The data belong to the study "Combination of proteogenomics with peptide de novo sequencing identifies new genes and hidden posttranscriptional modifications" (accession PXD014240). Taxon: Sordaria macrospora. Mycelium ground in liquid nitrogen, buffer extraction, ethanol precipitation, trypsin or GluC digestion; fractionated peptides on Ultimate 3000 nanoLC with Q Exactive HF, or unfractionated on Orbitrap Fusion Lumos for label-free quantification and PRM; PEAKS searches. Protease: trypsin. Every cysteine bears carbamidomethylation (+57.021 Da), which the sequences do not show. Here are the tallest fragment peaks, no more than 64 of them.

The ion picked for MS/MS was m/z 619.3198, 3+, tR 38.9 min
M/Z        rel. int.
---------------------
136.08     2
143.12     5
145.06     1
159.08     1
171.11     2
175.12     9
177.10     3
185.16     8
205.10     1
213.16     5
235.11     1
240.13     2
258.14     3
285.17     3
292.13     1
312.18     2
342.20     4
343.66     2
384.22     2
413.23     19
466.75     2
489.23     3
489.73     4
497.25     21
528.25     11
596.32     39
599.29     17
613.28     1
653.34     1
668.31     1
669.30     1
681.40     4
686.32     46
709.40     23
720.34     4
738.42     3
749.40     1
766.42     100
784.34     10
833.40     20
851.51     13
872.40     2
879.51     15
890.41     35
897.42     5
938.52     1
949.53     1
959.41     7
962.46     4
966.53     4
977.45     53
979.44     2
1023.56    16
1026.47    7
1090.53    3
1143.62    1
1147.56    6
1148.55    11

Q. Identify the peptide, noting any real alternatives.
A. {"RQPDVIGISGFSADTHR": "99%"}

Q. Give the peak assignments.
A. 143.12 int. IG-28; 145.06 int. SG; 159.08 int. SA; 171.11 int. IG; 175.12 y1; 177.10 int. GF-28; 205.10 int. GF; 235.11 int. FS; 240.13 int. GIS-18; 258.14 int. GIS; 285.17 b2; 292.13 int. SGF; 312.18 y2; 343.66 y6^2; 413.23 y3; 489.23 y9^2; 497.25 b4; 528.25 y4; 596.32 b5; 599.29 y5; 668.31 y6-18; 669.30 y6-17; 681.40 a6; 686.32 y6; 709.40 b6; 749.40 b7-17; 766.42 b7; 833.40 y7; 851.51 a8; 872.40 y8-18; 879.51 b8; 890.41 y8; 966.53 b9; 977.45 y9; 1023.56 b10; 1090.53 y10
Apparently also in the isolation window: LVEIGNSGM[Oxidation]FR/2 at m/z 619.81, with 213.16 b2; 342.20 b3; 613.28 y5; 784.34 y7; 897.42 y8; 1026.47 y9